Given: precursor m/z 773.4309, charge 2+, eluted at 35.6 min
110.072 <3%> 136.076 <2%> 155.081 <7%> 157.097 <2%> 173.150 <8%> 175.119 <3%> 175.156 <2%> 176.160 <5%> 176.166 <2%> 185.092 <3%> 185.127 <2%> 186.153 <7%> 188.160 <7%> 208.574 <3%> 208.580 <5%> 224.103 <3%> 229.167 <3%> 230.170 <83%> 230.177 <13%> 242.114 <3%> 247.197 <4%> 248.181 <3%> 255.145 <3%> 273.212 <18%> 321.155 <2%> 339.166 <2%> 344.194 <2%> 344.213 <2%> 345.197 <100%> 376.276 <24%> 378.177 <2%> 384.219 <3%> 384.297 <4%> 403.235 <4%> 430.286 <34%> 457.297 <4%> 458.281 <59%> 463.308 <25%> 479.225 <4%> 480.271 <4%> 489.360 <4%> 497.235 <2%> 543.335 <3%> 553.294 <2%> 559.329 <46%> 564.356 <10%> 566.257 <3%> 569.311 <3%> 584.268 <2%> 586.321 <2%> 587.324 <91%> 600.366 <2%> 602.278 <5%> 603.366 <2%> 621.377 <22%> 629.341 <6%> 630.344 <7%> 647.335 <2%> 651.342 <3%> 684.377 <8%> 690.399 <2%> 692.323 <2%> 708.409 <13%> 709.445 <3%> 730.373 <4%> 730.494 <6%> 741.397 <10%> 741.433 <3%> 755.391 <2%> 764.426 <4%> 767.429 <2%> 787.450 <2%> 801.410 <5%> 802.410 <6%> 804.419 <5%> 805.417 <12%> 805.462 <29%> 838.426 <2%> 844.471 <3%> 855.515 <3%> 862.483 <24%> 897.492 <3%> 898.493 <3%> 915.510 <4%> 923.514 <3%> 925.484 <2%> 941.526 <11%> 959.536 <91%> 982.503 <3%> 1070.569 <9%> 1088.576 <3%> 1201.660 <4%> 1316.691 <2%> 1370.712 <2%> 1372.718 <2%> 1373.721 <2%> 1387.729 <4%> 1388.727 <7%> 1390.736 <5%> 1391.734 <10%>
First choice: [TMT6plex]-DLEPGPSGTSK[TMT6plex]
Match confidence: 99%
Modified residues: a TMT 6/10/11-plex tag on the N-terminus and a TMT 6/10/11-plex tag on K11
Chemical formula: C61[13C]8H114N14[15N]2O23
Error: +1.3 ppm
Explained intensity: 75%
Cleavages seen: 10 of 10
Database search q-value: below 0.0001
From protein: Symplekin (SYMPK, Q92797)
Taxon: Homo sapiens
Measured neutral mass: 1544.847 Da
Order taken from the database: none
What each peak is:
* 155.081 = int PG
* 157.097 = int PS-CO
* 185.092 = int PS
* 224.103 = int GPS-H2O
* 230.170 = whole tag
* 242.114 = int GPS
* 339.166 = int PGPS
* 345.197 = b1
* 376.276 = y1
* 403.235 = y6^2+
* 430.286 = a2
* 458.281 = b2
* 463.308 = y2
* 480.271 = y8^2+
* 497.235 = int PGPSGT
* 559.329 = a3
* 564.356 = y3
* 569.311 = b3-H2O
* 587.324 = b3
* 603.366 = y4-H2O
* 621.377 = y4
* 684.377 = b4
* 690.399 = y5-H2O
* 708.409 = y5
* 741.397 = b5
* 764.426 = p-H2O^2+
* 787.450 = y6-H2O
* 805.462 = y6
* 844.471 = y7-H2O
* 862.483 = y7
* 897.492 = a7
* 898.493 = a7 isotope
* 925.484 = b7
* 941.526 = y8-H2O
* 959.536 = y8
* 982.503 = b8
* 1070.569 = y9-H2O
* 1088.576 = y9
* 1201.660 = y10

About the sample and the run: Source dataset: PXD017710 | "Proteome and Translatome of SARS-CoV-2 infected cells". The biological material was derived from Homo sapiens. Conditions of this sample: run type: fraction series; material: cells; fraction: 3. Proteolytic enzyme: trypsin. Which instrument and fragmentation? Q Exactive HF and HCD.